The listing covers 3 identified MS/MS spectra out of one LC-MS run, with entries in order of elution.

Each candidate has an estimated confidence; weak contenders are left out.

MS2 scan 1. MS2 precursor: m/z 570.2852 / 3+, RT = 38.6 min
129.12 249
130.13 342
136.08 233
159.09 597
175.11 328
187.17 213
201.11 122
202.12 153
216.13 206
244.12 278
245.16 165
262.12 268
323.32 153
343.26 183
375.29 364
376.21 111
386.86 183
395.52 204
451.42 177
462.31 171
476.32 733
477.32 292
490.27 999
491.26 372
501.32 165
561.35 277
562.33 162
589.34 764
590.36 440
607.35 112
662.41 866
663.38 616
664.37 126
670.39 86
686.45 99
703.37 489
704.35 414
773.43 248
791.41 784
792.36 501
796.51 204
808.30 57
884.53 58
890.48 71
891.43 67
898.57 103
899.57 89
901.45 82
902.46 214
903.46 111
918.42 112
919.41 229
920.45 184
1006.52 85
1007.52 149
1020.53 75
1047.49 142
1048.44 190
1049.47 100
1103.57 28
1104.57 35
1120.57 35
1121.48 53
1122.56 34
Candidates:
1. RDAFVNSQEWTLSR (prob. 0.99)
Modifications: none | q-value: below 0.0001 | Protein: Arf-GAP with GTPase, ANK repeat and PH domain-containing protein 1 (Agap1, E9Q3K3) | Order not shown by the fragments: R1-A3
Ions assigned: 175.11 is y1 +R; 262.12 is y2 +S; 375.29 is y3 +L; 476.32 is y4 +T; 662.41 is y5 +W; 791.41 is y6 +E; 919.41 is y7 +Q; 1006.52 is y8 +S; 1120.57 is y9 +N; 343.26 is b3 +RDA; 490.27 is b4 +F; 589.34 is b5 +V; 703.37 is b6 +N; 918.42 is b8 +SQ; 1047.49 is b9 +E; 902.46 is y7-NH3; 1103.57 is y9-NH3; 686.45 is b6-NH3; 386.86 is b7-H2O²⁺; 129.12 is a1; 462.31 is a4; 890.48 is a8; 244.12 is a2 or y2-H2O; 773.43 is y6-H2O or b7-NH3; 901.45 is y7-H2O or b8-NH3; 159.09 is W immonium; 376.21 is y3+i; 477.32 is y4+i; 491.26 is b4+i; 792.36 is y6+i; 903.46 is y7-NH3+i

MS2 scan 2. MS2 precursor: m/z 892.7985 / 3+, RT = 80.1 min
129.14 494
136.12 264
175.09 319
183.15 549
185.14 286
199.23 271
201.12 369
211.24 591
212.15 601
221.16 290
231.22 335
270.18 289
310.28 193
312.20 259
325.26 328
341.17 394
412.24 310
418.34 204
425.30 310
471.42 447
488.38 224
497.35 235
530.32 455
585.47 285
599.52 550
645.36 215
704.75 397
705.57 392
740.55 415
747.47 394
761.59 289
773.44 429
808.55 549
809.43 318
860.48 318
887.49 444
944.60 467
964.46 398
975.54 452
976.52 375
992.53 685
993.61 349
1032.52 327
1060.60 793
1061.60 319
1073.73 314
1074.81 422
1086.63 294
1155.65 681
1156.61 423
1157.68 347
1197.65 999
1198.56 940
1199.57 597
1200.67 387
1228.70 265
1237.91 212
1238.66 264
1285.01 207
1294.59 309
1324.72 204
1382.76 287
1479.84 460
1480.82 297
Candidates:
1. AEIQRFESVHPNIYAIYDLIER (prob. 0.99)
Modifications: none | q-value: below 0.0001 | Protein: Arf-GAP with GTPase, ANK repeat and PH domain-containing protein 3 (Agap3, Q8VHH5) | Order not shown by the fragments: A1-E2, I3-V9, A15-I16, L19-E21
Ions assigned: 175.09 is y1 +R; 530.32 is y4 +LIE; 645.36 is y5 +D; 808.55 is y6 +Y; 992.53 is y8 +AI; 1155.65 is y9 +Y; 1382.76 is y11 +NI; 1479.84 is y12 +P; 740.55 is y12²⁺; 1238.66 is y20²⁺; 201.12 is b2 +AE; 1060.60 is b9; 1197.65 is b10 +H; 599.52 is b10²⁺; 704.75 is b12²⁺ +PN; 761.59 is b13²⁺ +I; 183.15 is b2-H2O; 136.12 is Y immonium; 809.43 is y6+i; 993.61 is y8+i; 1061.60 is b9+i; 1156.61 is y9+i; 1198.56 is b10+i; 1480.82 is y12+i

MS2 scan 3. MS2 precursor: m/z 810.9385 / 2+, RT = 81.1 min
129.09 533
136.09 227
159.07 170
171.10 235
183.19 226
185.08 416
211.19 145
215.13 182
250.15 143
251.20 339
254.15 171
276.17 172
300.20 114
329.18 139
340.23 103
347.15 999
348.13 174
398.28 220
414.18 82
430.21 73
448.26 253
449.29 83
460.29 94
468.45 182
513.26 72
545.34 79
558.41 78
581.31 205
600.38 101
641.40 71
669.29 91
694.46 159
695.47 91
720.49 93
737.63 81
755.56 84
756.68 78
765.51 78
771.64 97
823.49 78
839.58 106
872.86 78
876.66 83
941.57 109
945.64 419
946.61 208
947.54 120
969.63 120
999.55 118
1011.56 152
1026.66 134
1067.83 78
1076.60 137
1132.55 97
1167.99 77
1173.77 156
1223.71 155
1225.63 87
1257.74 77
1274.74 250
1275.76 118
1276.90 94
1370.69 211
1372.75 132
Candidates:
1. FKPIEQLLGFTPSSG (prob. 0.90)
Modifications: none | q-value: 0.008 | Protein: Anaphase-promoting complex subunit 16 (Anapc16, Q9CPV2) | Order not shown by the fragments: P3-L7, S13-G15
Ions assigned: 250.15 is y3 +SSG; 347.15 is y4 +P; 448.26 is y5 +T; 765.51 is y8 +LGF; 737.63 is y14²⁺; 276.17 is b2 +FK; 969.63 is b8; 1026.66 is b9 +G; 1173.77 is b10 +F; 1274.74 is b11 +T; 329.18 is y4-H2O; 430.21 is y5-H2O; 468.45 is b4-H2O; 839.58 is b7-NH3; 1257.74 is b11-NH3; 941.57 is a8; 449.29 is y5+i; 1275.76 is b11+i

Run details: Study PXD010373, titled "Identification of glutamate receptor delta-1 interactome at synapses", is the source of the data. The sample was prepared from Mus musculus. The digesting enzyme was trypsin. Fragment spectra were generated by HCD and measured on Orbitrap Fusion Lumos. Low-resolution MS/MS; allow 0.5 m/z on fragment masses.